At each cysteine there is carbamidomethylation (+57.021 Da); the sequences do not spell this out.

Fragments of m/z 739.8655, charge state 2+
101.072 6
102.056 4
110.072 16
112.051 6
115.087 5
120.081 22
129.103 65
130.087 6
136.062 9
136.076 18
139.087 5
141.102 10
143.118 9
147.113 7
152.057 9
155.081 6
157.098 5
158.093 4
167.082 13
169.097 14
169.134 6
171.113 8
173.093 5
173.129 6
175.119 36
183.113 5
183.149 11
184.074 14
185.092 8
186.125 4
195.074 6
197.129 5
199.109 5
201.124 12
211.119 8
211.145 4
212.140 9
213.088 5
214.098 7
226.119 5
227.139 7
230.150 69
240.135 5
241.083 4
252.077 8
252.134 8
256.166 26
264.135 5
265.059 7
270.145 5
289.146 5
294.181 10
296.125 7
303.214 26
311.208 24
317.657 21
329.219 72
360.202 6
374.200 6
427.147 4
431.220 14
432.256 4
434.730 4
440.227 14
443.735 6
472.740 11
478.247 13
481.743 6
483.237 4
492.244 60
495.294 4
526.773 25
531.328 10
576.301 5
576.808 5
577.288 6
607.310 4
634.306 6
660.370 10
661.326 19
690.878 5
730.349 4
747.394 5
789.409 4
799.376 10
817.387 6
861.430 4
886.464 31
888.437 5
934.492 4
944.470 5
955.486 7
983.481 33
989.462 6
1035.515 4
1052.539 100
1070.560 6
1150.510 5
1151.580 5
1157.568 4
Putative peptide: TKVPS(ph)PEEVEKR
P(correct): 99%
Alternative assignments: none
Modifications: phosphorylation on S5
Elemental formula: C60H104N17O24P
Monoisotopic mass: 1477.7178 Da
Mass error: -0.9 ppm
Matched intensity: 40%
Bonds covered: 9 of 11
From protein: DNA-directed RNA polymerases I and III subunit RPAC1 (NCU02533, Q7SHT0)
Residues the ladder does not order: T1-K2, P4-S5
Labelled peaks:
ion	m/z
y1	175.12
y2	303.21
y3	432.26
y4	531.33
y5	660.37
y6	789.41
y7	886.46
y7^2	443.74
y9	1150.51
b2	230.15
b3	329.22
y1-NH3	158.09
y7-H2O^2	434.73
y8-H3PO4	955.49
y8-H3PO4^2	478.25
y9-H3PO4	1052.54
y9-H3PO4^2	526.77
y10-H3PO4^2	576.30
b2-H2O	212.14
b3-H2O	311.21
b5-H3PO4	495.29
precursor-H3PO4^2	690.88
immonium E	102.06
y10-H3PO4^2+i	576.81

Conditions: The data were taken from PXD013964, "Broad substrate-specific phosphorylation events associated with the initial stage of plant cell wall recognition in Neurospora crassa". The material is from Neurospora crassa. Protein cleavage by trypsin. Measured on Q Exactive.